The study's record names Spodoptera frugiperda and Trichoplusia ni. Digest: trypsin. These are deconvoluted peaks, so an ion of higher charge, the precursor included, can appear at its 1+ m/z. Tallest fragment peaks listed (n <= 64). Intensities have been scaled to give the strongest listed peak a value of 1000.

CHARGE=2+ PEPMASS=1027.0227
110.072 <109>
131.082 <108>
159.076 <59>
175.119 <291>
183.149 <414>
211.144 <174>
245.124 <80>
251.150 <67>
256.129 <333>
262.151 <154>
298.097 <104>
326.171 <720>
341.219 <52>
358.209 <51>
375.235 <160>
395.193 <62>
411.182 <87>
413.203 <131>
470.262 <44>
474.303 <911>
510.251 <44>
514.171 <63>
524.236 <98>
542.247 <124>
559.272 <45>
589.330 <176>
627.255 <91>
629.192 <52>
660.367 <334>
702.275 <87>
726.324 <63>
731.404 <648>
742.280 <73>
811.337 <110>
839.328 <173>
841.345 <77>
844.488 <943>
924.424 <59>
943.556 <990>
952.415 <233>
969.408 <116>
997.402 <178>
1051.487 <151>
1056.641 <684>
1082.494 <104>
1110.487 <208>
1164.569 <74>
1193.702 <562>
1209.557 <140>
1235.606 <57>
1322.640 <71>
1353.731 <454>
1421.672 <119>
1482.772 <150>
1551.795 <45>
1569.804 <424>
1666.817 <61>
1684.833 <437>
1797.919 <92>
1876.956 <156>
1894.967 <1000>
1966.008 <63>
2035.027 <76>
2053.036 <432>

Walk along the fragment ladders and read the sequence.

Precursor record: m/z 1027.0227 | charge 2+ | neutral mass 2052.031 Da.

y ions in order from the C-terminus, measured from water plus a proton (19.018):
y1 175.119: +156.101 = R
y2 262.151: +87.032 = S
y3 375.235: +113.084 = L/I
y4 474.303: +99.068 = V
y5 589.330: +115.027 = D
y6 660.367: +71.037 = A
y7 731.404: +71.037 = A
y8 844.488: +113.084 = L/I
y9 943.556: +99.068 = V
y10 1056.641: +113.085 = L/I
y11 1193.702: +137.061 = H
y12 1353.731: +160.029 = C(+57.02)
y13 1482.772: +129.041 = E
y14 1569.804: +87.032 = S
y15 1684.833: +115.029 = D
y16 1797.919: +113.086 = L/I
y17 1894.967: +97.048 = P
y18 1966.008: +71.041 = A
Step from the final y ion to the whole peptide (MH+): 87.03 = S

Starting from a proton (1.007), the b series reads from the N-terminus:
b2 159.076: +158.069 = a gap (could be A + S, or G + T, in either order)
b3 256.129: +97.053 = P
b 997.402: +741.273 = a stretch that the mass alone does not identify
b 1110.487: +113.085 = L/I
b 1209.557: +99.070 = V
b 1322.640: +113.083 = L/I

With a calculated mass of 2052.031 Da, SAPIDSEC[Carbamidomethyl]HLVLAADVLSR is the matched peptide. Telling L from I takes more than these masses.

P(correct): 0.99
Identified fragments:
ion	m/z
immonium H	110.072
a2	131.082
b2	159.076
y1	175.119
int(PI-CO)	183.149
int(PI)	211.144
y2-NH3	245.124
int(HL)	251.150
b3	256.129
y2	262.151
int(C[Carbamidomethyl]H)	298.097
int(PID)	326.171
y3-NH3	358.209
y3	375.235
int(C[Carbamidomethyl]HL)	411.182
int(PIDS)	413.203
y4	474.303
int(C[Carbamidomethyl]HLV)	510.251
int(SEC[Carbamidomethyl]H)	514.171
int(PIDSE)	542.247
y5	589.330
y6	660.367
int(PIDSEC[Carbamidomethyl])	702.275
y7	731.404
y8	844.488
y9	943.556
a9	969.408
b9	997.402
y10	1056.641
a10	1082.494
b10	1110.487
y11	1193.702
b11	1209.557
b12	1322.640
y12	1353.731
y13	1482.772
y14-H2O	1551.795
y14	1569.804
y15-H2O	1666.817
y15	1684.833
y16	1797.919
y17-H2O	1876.956
y17	1894.967
y18	1966.008
p	2053.036